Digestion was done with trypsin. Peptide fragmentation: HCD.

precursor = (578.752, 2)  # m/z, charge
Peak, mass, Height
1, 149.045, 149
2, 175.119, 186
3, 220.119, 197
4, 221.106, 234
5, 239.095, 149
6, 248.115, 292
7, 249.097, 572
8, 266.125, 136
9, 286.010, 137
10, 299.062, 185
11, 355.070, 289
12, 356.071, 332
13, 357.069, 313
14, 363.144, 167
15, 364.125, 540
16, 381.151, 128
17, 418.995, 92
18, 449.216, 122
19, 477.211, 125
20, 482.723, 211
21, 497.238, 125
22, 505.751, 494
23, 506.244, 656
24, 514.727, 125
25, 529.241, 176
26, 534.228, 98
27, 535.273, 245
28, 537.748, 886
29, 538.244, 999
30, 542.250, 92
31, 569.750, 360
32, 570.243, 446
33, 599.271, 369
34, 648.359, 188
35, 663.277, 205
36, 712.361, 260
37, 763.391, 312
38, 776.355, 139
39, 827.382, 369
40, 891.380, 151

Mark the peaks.
175.119 y1 +R
663.277 y5
776.355 y6 +L
891.380 y7 +D
514.727 y8^2 +H
266.125 b2 +QH
381.151 b3 +D
542.250 y4-CH4SO
599.271 y5-CH4SO
712.361 y6-CH4SO
827.382 y7-CH4SO
482.723 y8-CH4SO^2
248.115 b2-H2O
249.097 b2-NH3
363.144 b3-H2O
364.125 b3-NH3
477.211 b4-NH3
534.228 b5-NH3
569.750 parent-H2O^2
570.243 parent-NH3^2

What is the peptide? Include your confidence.
QHDLGHM(ox)M(ox)R
Conf.: firm, 99%
Also possible: none